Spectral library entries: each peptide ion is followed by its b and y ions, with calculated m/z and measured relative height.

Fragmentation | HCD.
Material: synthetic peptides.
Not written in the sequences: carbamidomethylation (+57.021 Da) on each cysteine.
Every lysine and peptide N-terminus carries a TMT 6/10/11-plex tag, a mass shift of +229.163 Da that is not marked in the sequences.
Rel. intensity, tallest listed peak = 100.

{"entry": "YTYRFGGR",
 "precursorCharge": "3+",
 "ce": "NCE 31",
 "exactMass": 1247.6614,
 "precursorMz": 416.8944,
 "ms2": {"175.119": [45.0, "y1+"], "218.619": [9.0, "y4++"], "232.140": [7.0, "y2+"], "289.162": [55.0, "y3+"], "296.669": [5.0, "y5++"], "378.201": [15.0, "y6++"], "393.234": [38.0, "b1+"], "407.226": [38.0, "b4++"], "428.725": [22.0, "y7++"], "436.230": [100.0, "y4+"], "480.761": [4.0, "b5++"], "494.281": [83.0, "b2+"], "509.271": [9.0, "b6++"], "537.782": [42.0, "b7++"], "657.345": [24.0, "b3+"]}}

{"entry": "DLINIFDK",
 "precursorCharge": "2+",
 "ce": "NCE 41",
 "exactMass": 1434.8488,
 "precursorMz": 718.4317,
 "ms2": {"345.197": [100.0, "b1+"], "376.276": [49.0, "y1+"], "458.281": [23.0, "b2+"], "491.303": [10.0, "y2+"], "571.365": [10.0, "b3+"], "638.371": [16.0, "y3+"], "685.408": [20.0, "b4+"], "751.455": [6.0, "y4+"], "798.492": [6.0, "b5+"], "865.498": [8.0, "y5+"], "945.561": [2.0, "b6+"], "978.582": [4.0, "y6+"], "1060.588": [5.0, "b7+"], "1091.666": [11.0, "y7+"]}}

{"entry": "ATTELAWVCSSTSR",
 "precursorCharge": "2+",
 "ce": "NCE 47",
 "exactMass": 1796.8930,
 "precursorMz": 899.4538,
 "ms2": {"175.119": [61.0, "y1+"], "262.151": [18.0, "y2+"], "301.207": [79.0, "b1+"], "363.199": [9.0, "y3+"], "402.255": [39.0, "b2+"], "450.231": [9.0, "y4+"], "503.303": [25.0, "b3+"], "537.263": [9.0, "y5+"], "632.345": [100.0, "b4+"], "697.293": [4.0, "y6+"], "745.429": [47.0, "b5+"], "796.362": [5.0, "y7+"], "816.466": [41.0, "b6+"], "982.441": [3.0, "y8+"], "1002.546": [3.0, "b7+"], "1053.478": [2.0, "y9+"]}}

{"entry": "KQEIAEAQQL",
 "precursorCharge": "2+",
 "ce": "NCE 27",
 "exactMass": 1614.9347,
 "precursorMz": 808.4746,
 "ms2": {"260.160": [15.0, "y2+"], "388.219": [6.0, "y3+"], "459.256": [3.0, "y4+"], "514.829": [7.0, "b5++"], "579.350": [28.0, "b6++"], "587.428": [4.0, "b1+"], "588.299": [2.0, "y5+"], "614.869": [24.0, "b7++"], "659.336": [2.0, "y6+"], "678.898": [71.0, "b8++"], "715.487": [2.0, "b2+"], "742.927": [100.0, "b9++"], "772.420": [1.0, "y7+"], "844.529": [4.0, "b3+"], "957.613": [6.0, "b4+"], "1028.651": [6.0, "b5+"], "1157.693": [7.0, "b6+"], "1228.730": [9.0, "b7+"], "1356.789": [8.0, "b8+"]}}

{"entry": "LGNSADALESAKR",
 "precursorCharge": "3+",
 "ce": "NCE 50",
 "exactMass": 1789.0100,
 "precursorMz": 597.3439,
 "ms2": {"175.119": [75.0, "y1+"], "266.692": [2.0, "y2++"], "302.211": [2.0, "y3++"], "343.254": [34.0, "b1+"], "345.727": [12.0, "y4++"], "400.276": [32.0, "b2+"], "410.248": [2.0, "y5++"], "466.790": [2.0, "y6++"], "502.309": [9.0, "y7++"], "514.319": [55.0, "b3+"], "601.351": [44.0, "b4+"], "603.414": [2.0, "y3+"], "672.388": [17.0, "b5+"], "690.446": [14.0, "y4+"], "787.415": [100.0, "b6+"], "819.489": [7.0, "y5+"], "858.452": [19.0, "b7+"], "932.573": [4.0, "y6+"], "971.536": [4.0, "b8+"], "1003.610": [11.0, "y7+"], "1100.578": [3.0, "b9+"], "1118.637": [4.0, "y8+"]}}

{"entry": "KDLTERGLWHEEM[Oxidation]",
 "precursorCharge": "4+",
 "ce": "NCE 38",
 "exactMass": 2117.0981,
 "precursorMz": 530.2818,
 "ms2": {"166.053": [75.0, "y1+"], "294.218": [13.3, "b1++"], "295.096": [6.7, "y2+"], "351.731": [65.0, "b2++"], "401.248": [8.3, "b6+++"], "408.273": [18.3, "b3++"], "420.255": [5.0, "b7+++"], "457.950": [13.3, "b8+++"], "458.797": [16.7, "b4++"], "519.977": [45.0, "b9+++"], "523.318": [16.7, "b5++"], "565.663": [100.0, "b10+++"], "608.677": [40.0, "b11+++"], "629.880": [6.7, "b7++"], "651.691": [16.7, "b12+++"], "686.422": [20.0, "b8++"], "779.461": [33.3, "b9++"]}}